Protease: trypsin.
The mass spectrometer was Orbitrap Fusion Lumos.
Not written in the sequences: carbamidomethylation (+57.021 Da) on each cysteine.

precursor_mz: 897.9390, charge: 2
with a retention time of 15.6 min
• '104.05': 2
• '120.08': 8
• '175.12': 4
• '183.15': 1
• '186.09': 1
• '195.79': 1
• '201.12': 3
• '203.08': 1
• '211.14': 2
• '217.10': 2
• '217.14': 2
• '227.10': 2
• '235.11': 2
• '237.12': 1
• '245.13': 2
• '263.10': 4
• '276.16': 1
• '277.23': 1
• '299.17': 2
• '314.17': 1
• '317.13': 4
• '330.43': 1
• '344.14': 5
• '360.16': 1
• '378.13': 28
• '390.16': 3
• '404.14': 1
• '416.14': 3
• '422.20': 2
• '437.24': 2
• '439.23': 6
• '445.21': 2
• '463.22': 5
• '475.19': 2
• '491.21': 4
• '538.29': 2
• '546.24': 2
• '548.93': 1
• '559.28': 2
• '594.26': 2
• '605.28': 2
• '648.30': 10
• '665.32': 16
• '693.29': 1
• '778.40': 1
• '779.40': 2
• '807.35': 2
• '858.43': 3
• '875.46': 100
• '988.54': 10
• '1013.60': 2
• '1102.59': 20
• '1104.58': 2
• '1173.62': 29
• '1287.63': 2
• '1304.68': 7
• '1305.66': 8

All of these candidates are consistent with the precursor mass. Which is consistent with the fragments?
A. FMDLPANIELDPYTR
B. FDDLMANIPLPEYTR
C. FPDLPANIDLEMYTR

B, i.e. FDDLMANIPLPEYTR.

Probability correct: 0.99
Ion assignments:
| m/z | ion |
|---|---|
| 104.05 | immonium M |
| 120.08 | immonium F |
| 175.12 | y1 |
| 183.15 | internal IP-CO |
| 186.09 | internal AN |
| 203.08 | internal MA |
| 211.14 | internal IP |
| 217.14 | internal LM-CO |
| 227.10 | internal PE |
| 235.11 | a2 |
| 245.13 | internal LM |
| 263.10 | b2 |
| 276.16 | y2 |
| 299.17 | internal ANI |
| 317.13 | internal MAN |
| 344.14 | internal DDL |
| 360.16 | internal DLM |
| 378.13 | b3 |
| 390.16 | internal PEY |
| 422.20 | y3-NH3 |
| 437.24 | internal PLPE |
| 439.23 | y3 |
| 463.22 | a4 |
| 475.19 | internal DDLM |
| 491.21 | b4 |
| 648.30 | y5-NH3 |
| 665.32 | y5 |
| 693.29 | b6 |
| 778.40 | y6 |
| 858.43 | y7-NH3 |
| 875.46 | y7 |
| 988.54 | y8 |
| 1102.59 | y9 |
| 1173.62 | y10 |
| 1287.63 | y11-NH3 |
| 1304.68 | y11 |